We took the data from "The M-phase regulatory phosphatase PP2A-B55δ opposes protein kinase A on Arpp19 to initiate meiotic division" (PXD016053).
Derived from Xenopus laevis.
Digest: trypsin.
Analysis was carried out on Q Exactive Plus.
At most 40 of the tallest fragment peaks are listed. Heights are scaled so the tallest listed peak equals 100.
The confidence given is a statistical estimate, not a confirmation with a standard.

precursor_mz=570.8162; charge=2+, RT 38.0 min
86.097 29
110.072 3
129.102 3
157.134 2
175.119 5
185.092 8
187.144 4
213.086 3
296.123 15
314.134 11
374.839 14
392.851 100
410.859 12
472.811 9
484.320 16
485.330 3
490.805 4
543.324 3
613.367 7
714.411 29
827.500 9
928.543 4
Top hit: DPTLTEPVIR [very strong]
Chemical formula: C50H85N13O17
Calculated mass: 1139.6186 Da
Neutral mass: 1139.618 Da
Order not fixed by the main ion series: D1-P2, P7-I9
Assigned peaks:
86.097 29 immonium L/I
110.072 3 ?
129.102 3 ?
157.134 2 ?
175.119 5 y1
185.092 8 a2
187.144 4 ?
213.086 3 b2
296.123 15 b3-H2O
314.134 11 b3
374.839 14 ?
392.851 100 ?
410.859 12 ?
472.811 9 ?
484.320 16 y4
485.330 3 ?
490.805 4 ?
543.324 3 ?
613.367 7 y5
714.411 29 y6
827.500 9 y7
928.543 4 y8